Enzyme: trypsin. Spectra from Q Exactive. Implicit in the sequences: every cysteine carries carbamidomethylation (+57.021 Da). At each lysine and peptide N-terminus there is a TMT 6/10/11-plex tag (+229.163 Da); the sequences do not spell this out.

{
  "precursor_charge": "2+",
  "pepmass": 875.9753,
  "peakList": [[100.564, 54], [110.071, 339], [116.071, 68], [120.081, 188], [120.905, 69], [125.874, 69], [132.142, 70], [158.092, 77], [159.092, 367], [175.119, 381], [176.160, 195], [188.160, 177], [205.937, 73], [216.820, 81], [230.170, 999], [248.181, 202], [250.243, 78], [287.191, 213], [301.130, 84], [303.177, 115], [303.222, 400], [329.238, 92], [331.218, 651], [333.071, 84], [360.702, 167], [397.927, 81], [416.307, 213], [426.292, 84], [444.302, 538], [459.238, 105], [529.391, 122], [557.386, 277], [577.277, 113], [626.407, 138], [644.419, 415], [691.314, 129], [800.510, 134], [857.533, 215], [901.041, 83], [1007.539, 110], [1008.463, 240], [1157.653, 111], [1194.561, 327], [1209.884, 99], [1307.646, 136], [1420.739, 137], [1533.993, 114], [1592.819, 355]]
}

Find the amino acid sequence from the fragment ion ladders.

The 2+ precursor ion, m/z 875.9753, has neutral mass 1749.936 Da.

y ladder as read from the C-terminus, with water plus a proton (19.018) as the base:
y1 175.119: +156.101 = R
y2 303.177: +128.058 = Q
y ion 1008.463: +705.286 = a gap, left open
y ion 1194.561: +186.098 = a gap that may be W, or S + V (this step gives no order)
y ion 1307.646: +113.085 = L/I
y ion 1420.739: +113.093 = L/I
End of the y ladder to MH+: 330.20 = T with the terminal +229.16

Reading from the N-terminal end, the b series starts at a proton (1.007):
b1 331.218: +330.211 = T with the terminal +229.16
b2 444.302: +113.084 = L/I
b3 557.386: +113.084 = L/I
b4 644.419: +87.033 = S
b ion 800.510: +156.091 = a gap that may be R, or G + V (this step gives no order)
b ion 857.533: +57.023 = G
b ion 1157.653: +300.120 = a gap that may be H + Y, or N + W (this step gives no order)

Joining the ladders at b 644.419 and y 1008.463: 99.07 = V
Joining the ladders at b 800.510 and y 1008.463: 57.02 = G
Joining the ladders at b 1157.653 and y 303.177: 291.12 = a gap that may be Q + Y (this step gives no order)

Combined: TLLSVGG<300.120><291.12>QR. These steps give only the mass of each gap. L is written for L/I.

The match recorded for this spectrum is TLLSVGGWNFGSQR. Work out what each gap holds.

Gap 300.120 -> WN (300.122)
Gap 291.12 -> FGS (291.122)
Its calculated mass is 1749.937 Da, and the precursor gives 1749.936.

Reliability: 0.99
Assignments:
* 175.119 = y1
* 303.177 = y2
* 1008.463 = y9
* 1194.561 = y11
* 1307.646 = y12
* 1420.739 = y13
* 331.218 = b1
* 444.302 = b2
* 557.386 = b3
* 644.419 = b4
* 800.510 = b6
* 857.533 = b7
* 1157.653 = b9
* 158.092 = y1-NH3
* 577.277 = y5-NH3
* 691.314 = y6-NH3
* 426.292 = b2-H2O
* 626.407 = b4-H2O
* 303.222 = a1
* 416.307 = a2
* 529.391 = a3
* 301.130 = WN internal
* 120.081 = Imm-F
* 159.092 = Imm-W
* 230.170 = cleaved tag